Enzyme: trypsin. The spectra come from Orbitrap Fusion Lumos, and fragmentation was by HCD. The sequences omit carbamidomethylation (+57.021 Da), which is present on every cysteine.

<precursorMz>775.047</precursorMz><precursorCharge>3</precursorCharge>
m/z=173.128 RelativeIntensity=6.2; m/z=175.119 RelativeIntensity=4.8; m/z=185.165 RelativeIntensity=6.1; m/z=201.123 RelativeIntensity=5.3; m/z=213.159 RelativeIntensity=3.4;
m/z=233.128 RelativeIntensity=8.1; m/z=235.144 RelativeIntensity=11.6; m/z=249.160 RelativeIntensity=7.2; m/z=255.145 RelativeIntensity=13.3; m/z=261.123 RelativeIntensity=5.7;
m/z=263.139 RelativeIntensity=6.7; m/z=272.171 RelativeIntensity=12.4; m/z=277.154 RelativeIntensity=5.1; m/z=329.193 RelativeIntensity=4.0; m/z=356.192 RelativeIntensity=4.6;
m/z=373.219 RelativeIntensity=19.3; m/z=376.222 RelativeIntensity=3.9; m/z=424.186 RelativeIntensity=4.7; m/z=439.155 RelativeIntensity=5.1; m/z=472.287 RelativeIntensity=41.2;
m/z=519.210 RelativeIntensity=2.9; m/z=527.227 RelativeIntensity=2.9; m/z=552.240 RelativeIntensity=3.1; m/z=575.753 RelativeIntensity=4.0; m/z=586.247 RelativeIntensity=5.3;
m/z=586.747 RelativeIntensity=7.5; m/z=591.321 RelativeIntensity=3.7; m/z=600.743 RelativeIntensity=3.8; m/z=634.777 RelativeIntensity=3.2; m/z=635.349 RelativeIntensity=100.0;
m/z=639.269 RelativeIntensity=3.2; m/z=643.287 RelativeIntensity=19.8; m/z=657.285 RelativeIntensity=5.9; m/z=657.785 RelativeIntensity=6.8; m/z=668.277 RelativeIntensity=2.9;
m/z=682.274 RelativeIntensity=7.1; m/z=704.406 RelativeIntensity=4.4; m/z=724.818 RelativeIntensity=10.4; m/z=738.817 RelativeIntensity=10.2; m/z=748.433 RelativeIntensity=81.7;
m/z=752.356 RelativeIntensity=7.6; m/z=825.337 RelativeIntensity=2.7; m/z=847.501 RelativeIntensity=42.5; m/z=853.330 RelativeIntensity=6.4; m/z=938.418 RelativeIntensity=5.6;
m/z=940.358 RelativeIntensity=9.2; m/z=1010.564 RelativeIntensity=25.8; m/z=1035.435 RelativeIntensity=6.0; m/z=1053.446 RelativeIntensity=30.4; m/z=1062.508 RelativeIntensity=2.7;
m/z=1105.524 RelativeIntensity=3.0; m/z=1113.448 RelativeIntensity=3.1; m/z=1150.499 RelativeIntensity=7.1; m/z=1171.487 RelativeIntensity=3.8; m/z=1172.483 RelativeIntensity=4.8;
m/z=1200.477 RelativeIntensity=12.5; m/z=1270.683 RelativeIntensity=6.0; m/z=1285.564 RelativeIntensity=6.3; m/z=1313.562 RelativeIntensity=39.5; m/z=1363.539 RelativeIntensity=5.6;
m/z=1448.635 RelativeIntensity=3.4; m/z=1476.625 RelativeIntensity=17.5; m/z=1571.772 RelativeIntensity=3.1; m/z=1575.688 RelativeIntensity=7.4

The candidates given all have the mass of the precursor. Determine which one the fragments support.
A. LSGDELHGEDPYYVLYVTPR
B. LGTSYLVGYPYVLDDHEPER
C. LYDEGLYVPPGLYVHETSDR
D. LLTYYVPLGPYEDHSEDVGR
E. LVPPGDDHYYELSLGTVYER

Best fit: A
b and y ion matches: 23 for A, 3 for B, 3 for C, 2 for D and 3 for E.

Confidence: 99%
Assignments:
173.128: a2
175.119: y1
185.165: int. VL-CO
201.123: b2
213.159: int. VL
233.128: int. PY-CO
235.144: int. YV-CO
249.160: int. LY-CO
255.145: y2-NH3
261.123: int. PY
263.139: int. YV
272.171: y2
277.154: int. LY
356.192: y3-NH3
373.219: y3
376.222: int. YVL
424.186: int. PYY
439.155: int. HGED
472.287: y4
527.227: b10(2+)
575.753: b11(2+)
635.349: y5
657.285: b12(2+)
657.785: b12(2+) iso1
738.817: b13(2+)
748.433: y6
752.356: b7
847.501: y7
938.418: b9
1010.564: y8
1035.435: b10-H2O
1053.446: b10
1105.524: y19(2+)
1150.499: b11
1270.683: y10
1285.564: a12
1313.562: b12
1448.635: a13
1476.625: b13
1571.772: y13
1575.688: b14